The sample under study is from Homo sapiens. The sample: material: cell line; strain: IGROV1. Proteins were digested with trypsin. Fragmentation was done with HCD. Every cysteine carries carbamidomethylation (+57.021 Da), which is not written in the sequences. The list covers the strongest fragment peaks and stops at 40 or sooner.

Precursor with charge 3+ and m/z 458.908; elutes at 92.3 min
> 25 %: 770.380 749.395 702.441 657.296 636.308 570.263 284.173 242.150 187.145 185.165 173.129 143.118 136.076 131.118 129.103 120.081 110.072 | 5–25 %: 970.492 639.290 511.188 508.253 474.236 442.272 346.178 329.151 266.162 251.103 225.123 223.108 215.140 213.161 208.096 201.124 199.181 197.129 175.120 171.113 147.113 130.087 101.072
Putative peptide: LQYSILSGNDHK
Confidence in the match: 99%
Mods: none; Bonds covered: 7 of 11; Organism: Homo sapiens; Neutral mass: 1373.702 Da
Assignments:
101.072: imm Q
110.072: imm H
129.103: y_1-H2O
130.087: y_1-NH3
136.076: imm Y
147.113: y_1
173.129: internal SI-CO
201.124: internal SI
223.108: internal YS-CO
225.123: b_2-NH3
242.150: b_2
251.103: internal YS
266.162: y_2-H2O
284.173: y_2
329.151: y_6^2
474.236: b_4-H2O
570.263: y_5
639.290: y_6-H2O
657.296: y_6
770.380: y_7
970.492: y_9